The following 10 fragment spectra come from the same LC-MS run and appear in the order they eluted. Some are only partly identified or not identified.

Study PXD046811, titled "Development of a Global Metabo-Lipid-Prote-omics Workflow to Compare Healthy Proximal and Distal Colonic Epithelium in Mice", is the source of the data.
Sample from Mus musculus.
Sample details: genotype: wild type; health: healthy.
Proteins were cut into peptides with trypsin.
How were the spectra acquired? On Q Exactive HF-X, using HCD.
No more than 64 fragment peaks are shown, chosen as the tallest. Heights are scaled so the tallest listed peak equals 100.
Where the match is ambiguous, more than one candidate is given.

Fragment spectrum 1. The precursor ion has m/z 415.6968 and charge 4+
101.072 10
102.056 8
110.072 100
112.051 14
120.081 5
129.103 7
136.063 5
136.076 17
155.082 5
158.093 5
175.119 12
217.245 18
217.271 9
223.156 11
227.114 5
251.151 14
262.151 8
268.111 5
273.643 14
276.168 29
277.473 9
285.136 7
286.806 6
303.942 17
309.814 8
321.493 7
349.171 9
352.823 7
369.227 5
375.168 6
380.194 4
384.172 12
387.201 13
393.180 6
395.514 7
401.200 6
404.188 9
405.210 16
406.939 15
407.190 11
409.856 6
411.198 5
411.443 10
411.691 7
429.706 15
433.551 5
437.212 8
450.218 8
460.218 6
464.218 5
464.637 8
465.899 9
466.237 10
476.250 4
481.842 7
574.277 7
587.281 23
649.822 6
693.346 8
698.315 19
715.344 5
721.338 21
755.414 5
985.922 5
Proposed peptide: HLEGHFHSQQ(-nh3)AETR - toss-up; or HLEGHFHSQ(-nh3)QAETR - long shot
Precursor neutral mass: 1658.758 Da
Marked peaks (top candidate): 110.072 H immonium, 276.168 y2, 587.281 y5, 721.338 b6, 698.315 y6-NH3, 405.210 y3, 429.706 b7++, 251.151 b2, 387.201 y3-H2O, 175.119 y1, 223.156 a2, 411.443 precursor-NH3++++, 101.072 Q immonium, 349.171 y6-H2O++, 437.212 b4, 693.346 a6, 102.056 E immonium, 395.514 b10+++, 285.136 y5-H2O++, 411.691 precursor-NH3++++ 13C, 574.277 b5, 286.806 b7+++, 393.180 y7-NH3++, 715.344 y6, 120.081 F immonium, 464.218 b8-H2O++, 158.093 y1-NH3, 411.198 precursor-H2O++++, 380.194 b3, 476.250 y4

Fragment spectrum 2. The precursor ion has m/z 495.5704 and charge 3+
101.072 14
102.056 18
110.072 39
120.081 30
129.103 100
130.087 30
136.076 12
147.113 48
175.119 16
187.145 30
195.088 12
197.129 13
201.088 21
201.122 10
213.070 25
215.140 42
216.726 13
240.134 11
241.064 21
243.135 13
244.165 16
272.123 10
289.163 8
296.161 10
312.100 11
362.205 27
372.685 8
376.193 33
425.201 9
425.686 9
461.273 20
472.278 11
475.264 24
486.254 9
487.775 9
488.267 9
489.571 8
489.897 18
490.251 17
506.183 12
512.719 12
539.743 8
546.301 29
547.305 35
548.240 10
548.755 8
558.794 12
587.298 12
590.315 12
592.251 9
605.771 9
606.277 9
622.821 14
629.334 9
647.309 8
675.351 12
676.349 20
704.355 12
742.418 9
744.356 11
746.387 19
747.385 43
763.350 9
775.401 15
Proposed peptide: C(pyrocam)PAGHKFNEVSQK - likely
Precursor neutral mass: 1483.689 Da
Marked peaks: 129.103 y1-H2O, 147.113 y1, 110.072 H immonium, 120.081 F immonium, 130.087 y1-NH3, 362.205 y3, 213.070 a2, 241.064 b2, 461.273 y4, 102.056 E immonium, 489.897 precursor-NH3+++, 101.072 Q immonium, 622.821 y11++, 587.298 y10++, 558.794 y9++, 512.719 b9++, 590.315 y5, 704.355 y6, 506.183 b5, 312.100 b3, 606.277 b11++ 13C, 605.771 b11++, 489.571 precursor-H2O+++

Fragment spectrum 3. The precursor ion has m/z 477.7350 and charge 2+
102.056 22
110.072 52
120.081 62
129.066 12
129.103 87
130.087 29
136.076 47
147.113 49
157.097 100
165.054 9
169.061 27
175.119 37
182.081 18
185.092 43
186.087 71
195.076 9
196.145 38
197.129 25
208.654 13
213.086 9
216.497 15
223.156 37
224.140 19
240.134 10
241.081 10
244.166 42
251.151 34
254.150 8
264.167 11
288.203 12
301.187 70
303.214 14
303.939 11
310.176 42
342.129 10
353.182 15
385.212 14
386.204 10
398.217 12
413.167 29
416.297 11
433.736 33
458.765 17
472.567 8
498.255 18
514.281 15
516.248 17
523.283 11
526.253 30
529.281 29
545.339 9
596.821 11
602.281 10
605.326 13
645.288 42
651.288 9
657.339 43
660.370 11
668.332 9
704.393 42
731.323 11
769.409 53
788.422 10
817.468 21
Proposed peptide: QIE(-h2o)YEYK - toss-up; or QIEYE(-h2o)YK - long shot
Precursor neutral mass: 953.455 Da
Marked peaks (top candidate): 129.103 y1-H2O, 147.113 y1, 136.076 Y immonium, 310.176 y2, 645.288 b5, 130.087 y1-NH3, 102.056 E immonium, 224.140 b2-H2O, 516.248 b4, 353.182 b3, 602.281 y4

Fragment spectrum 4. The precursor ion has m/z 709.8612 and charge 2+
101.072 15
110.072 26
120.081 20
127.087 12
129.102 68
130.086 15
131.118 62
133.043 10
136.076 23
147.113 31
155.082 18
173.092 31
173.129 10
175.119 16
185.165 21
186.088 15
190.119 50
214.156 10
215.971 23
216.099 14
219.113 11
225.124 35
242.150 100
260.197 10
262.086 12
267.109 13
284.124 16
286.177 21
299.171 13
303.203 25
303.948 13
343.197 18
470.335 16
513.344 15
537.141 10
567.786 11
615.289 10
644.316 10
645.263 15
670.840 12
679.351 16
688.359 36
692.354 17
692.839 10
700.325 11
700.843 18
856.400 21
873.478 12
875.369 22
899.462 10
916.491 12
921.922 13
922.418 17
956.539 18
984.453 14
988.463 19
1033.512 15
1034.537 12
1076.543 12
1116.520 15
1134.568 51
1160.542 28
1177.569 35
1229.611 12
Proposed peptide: none found
Precursor neutral mass: 1417.708 Da

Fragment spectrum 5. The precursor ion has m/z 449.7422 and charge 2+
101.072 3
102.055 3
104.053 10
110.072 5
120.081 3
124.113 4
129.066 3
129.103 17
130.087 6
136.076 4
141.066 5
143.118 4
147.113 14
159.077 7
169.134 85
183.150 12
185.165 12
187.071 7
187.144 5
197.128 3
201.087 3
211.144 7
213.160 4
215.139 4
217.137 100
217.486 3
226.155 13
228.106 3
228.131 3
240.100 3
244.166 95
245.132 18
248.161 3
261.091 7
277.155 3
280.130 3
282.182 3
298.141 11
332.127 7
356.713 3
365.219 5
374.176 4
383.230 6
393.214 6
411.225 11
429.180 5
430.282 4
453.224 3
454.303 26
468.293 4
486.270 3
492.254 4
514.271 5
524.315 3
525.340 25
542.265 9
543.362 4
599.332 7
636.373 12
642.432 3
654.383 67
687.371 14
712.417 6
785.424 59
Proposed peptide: GEIMHALK - toss-up
Precursor neutral mass: 897.470 Da
Marked peaks: 129.103 y1-H2O, 147.113 y1, 104.053 M immonium, 159.077 a2, 599.332 y5, 187.071 b2, 130.087 y1-NH3, 712.417 y6, 110.072 H immonium, 468.293 y4, 356.713 y6++, 102.055 E immonium

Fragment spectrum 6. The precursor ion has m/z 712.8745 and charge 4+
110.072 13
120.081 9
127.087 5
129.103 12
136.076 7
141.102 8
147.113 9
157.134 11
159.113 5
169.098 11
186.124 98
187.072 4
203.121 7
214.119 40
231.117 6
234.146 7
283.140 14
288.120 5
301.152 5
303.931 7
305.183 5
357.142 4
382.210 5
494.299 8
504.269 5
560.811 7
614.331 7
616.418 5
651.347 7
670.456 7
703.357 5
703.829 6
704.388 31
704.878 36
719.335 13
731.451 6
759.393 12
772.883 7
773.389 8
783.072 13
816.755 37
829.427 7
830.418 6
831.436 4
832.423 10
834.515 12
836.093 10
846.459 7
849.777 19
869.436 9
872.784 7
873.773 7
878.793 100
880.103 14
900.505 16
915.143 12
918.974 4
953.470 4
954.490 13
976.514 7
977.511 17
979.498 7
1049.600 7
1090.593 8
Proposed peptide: NVSVTAYRPLGGSGGGFHLMDDTVIRK picked at isotope +1 - near certain
Explained intensity: 52%; Precursor neutral mass: 2847.469 Da (M+1 peak)
Marked peaks: 878.793 y25+++, 186.124 a2, 214.119 b2, 816.755 y23+++, 849.777 y24+++, 977.511 y8, 283.140 b3-H2O, 783.072 y22+++, 110.072 H immonium, 759.393 y21+++, 129.103 y1-H2O, 147.113 y1, 120.081 F immonium, 1090.593 y9, 136.076 Y immonium, 614.331 y10++, 301.152 b3, 382.210 b4-H2O, 616.418 y5

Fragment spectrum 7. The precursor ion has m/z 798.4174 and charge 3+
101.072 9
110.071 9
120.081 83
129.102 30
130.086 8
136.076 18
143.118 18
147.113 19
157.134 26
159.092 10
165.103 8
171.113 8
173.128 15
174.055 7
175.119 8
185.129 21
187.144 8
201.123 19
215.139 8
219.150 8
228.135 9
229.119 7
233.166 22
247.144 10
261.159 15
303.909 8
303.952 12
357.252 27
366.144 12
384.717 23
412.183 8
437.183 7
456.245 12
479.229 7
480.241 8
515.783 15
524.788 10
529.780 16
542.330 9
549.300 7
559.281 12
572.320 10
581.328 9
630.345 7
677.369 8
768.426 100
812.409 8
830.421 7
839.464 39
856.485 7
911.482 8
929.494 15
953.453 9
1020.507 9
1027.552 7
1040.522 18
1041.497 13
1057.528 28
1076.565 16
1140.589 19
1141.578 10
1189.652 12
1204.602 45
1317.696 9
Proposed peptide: ESKKEDLVFIFW(diox)APENAPLK - very likely
Explained intensity: 64%; Precursor neutral mass: 2392.230 Da
Marked peaks: 768.426 y7, 120.081 F immonium, 1204.602 y10, 839.464 y8, 129.102 y1-H2O, 1057.528 y9, 357.252 y3, 384.717 y7++, 233.166 int(FI-CO), 147.113 y1, 201.123 int(DL-CO), 1076.565 b9, 529.780 b9-H2O++, 929.494 b8, 261.159 int(FI), 366.144 int(FW(diox)), 1189.652 b10, 456.245 b4-NH3, 159.092 W immonium, 247.144 int(VF), 228.135 b4-H2O++, 1317.696 y11, 542.330 y5, 219.150 int(VF-CO), 812.409 b7-H2O, 412.183 int(APEN), 130.086 y1-NH3, 911.482 b8-H2O, 830.421 b7, 479.229 int(IFW(diox)), 437.183 int(FW(diox)A), 229.119 int(DL)

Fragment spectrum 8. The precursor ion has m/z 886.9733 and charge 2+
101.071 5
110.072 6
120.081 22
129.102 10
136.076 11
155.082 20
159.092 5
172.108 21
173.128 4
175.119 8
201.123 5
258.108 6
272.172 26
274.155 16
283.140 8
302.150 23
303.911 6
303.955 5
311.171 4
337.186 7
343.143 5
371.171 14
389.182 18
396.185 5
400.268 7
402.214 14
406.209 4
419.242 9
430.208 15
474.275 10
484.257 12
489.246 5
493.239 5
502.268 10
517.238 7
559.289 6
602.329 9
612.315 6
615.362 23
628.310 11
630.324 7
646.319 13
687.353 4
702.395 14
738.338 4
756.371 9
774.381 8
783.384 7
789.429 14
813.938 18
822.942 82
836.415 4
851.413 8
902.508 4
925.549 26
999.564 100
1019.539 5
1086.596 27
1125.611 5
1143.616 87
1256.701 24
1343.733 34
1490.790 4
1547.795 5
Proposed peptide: GAPGFSLGSPLSSPVFPR - near certain
Explained intensity: 74%; Precursor neutral mass: 1771.932 Da
Marked peaks: 999.564 y9, 1143.616 y11, 822.942 y16++, 1343.733 y13, 1086.596 y10, 272.172 y2, 1256.701 y12, 302.150 int(PGF), 615.362 y5, 120.081 F immonium, 155.082 int(PG), 813.938 y16-H2O++, 389.182 int(PGFS), 430.208 b5, 702.395 y6, 789.429 y7, 402.214 y3-NH3, 502.268 int(PGFSL), 419.242 y3, 602.329 a7, 756.371 b9-H2O, 283.140 b4, 175.119 y1, 774.381 b9, 630.324 b7, 517.238 b6, 559.289 int(PGFSLG), 612.315 b7-H2O, 101.071 a2, 201.123 int(SL), 1125.611 y11-H2O, 489.246 a6, 687.353 b8, 173.128 int(SL-CO), 1490.790 y14, 902.508 y8

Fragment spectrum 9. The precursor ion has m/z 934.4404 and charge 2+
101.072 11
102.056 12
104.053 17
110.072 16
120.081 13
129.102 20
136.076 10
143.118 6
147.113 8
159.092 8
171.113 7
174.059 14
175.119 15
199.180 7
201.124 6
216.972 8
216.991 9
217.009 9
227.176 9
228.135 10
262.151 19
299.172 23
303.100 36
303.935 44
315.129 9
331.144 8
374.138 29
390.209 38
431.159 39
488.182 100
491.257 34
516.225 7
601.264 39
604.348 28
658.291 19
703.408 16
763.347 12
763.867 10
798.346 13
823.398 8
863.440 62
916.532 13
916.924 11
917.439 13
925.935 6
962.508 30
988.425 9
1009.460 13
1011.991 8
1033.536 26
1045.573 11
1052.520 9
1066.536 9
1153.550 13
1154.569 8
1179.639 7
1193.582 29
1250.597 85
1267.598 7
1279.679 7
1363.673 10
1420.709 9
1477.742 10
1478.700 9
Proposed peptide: MEADGLGC(cam)AVC(cam)VLTGASR picked at isotope +1 - very likely
Explained intensity: 39%; Precursor neutral mass: 1866.866 Da (M+1 peak)
Marked peaks: 1250.597 y12, 863.440 y8, 390.209 y4, 491.257 y5, 962.508 y9, 1193.582 y11, 604.348 y6, 1033.536 y10, 262.151 y2, 104.053 M immonium, 703.408 y7, 175.119 y1, 102.056 E immonium, 228.135 int(GLG), 1363.673 y13, 1420.709 y14, 331.144 int(LGC(cam))

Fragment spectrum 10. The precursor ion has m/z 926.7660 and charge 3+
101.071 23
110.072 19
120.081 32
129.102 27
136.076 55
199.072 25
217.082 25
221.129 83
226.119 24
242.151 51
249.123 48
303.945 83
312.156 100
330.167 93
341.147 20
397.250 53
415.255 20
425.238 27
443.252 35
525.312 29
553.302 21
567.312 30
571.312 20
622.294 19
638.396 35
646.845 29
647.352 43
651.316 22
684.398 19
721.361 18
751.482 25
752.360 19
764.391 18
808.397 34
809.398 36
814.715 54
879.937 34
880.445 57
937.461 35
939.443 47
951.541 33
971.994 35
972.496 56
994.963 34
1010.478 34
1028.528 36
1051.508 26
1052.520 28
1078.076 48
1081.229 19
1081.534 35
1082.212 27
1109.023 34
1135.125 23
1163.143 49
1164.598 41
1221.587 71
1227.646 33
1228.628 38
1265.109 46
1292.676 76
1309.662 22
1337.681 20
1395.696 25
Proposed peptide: TFSPQDLDDGRFFQLAMSVC(cam)SSLR picked at isotope +1 - very likely
Explained intensity: 31%; Precursor neutral mass: 2777.276 Da (M+1 peak)
Marked peaks: 221.129 a2, 1221.587 y21++, 880.445 y15++ 13C, 249.123 b2, 939.443 y8, 1265.109 y22++, 809.398 y7 13C, 937.461 y16++, 879.937 y15++, 994.963 y17++, 1010.478 y9, 1109.023 y19++, 808.397 y7, 120.081 F immonium, 1051.508 y18++, 101.071 Q immonium, 341.147 int(PQD), 622.294 y5, 764.391 y13-H2O++, 721.361 y6